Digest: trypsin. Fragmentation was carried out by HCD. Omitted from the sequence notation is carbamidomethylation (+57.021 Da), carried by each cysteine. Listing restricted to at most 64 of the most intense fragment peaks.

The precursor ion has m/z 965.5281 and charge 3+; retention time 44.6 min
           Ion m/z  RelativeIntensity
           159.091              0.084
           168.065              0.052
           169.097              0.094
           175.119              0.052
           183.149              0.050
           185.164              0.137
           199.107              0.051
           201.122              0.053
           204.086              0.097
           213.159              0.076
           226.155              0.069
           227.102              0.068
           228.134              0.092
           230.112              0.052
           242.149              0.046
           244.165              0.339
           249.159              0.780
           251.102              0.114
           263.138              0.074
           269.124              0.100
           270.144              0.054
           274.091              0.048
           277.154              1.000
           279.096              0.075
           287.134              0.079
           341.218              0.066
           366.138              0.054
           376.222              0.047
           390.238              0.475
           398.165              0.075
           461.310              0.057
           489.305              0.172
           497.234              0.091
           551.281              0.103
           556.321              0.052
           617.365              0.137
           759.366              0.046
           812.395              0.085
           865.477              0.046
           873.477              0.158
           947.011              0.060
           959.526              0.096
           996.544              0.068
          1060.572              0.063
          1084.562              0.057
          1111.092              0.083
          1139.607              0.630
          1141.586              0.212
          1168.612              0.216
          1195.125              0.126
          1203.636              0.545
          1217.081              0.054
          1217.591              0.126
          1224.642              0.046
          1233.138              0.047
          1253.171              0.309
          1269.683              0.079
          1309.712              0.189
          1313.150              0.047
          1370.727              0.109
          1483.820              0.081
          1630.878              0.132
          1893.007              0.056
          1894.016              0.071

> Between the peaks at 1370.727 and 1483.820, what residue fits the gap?
The peaks are 113.093 apart, matching leucine or isoleucine (L/I) with residue mass 113.084.

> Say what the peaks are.
244.17 y2 | 551.28 y5 | 1084.56 y10 | 1141.59 y11 | 1269.68 y12 | 1370.73 y13 | 1483.82 y14 | 1630.88 y15 | 865.48 y16 2+ | 1893.01 y17 | 947.01 y17 2+ | 996.54 y18 2+ | 1060.57 y19 2+ | 1111.09 y20 2+ | 1139.61 y21 2+ | 1203.64 y22 2+ | 1253.17 y23 2+ | 1309.71 y24 2+ | 873.48 y24 3+ | 277.15 b2 | 390.24 b3 | 489.31 b4 | 617.37 b5 | 226.16 y2-H2O | 1195.13 y22-NH3 2+ | 249.16 a2 | 461.31 a4 | 959.53 precursor-H2O 3+ | 185.16 LV-CO internal | 213.16 LV internal | 228.13 VQ internal | 230.11 TQ internal | 263.14 VY internal | 269.12 QGT-H2O internal | 287.13 QGT internal | 341.22 LVQ internal | 376.22 YLV internal | 1894.02 y17 iso1

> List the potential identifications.
LYLVQGTQVYVFLTKGGYTLVSGYPK, 0.99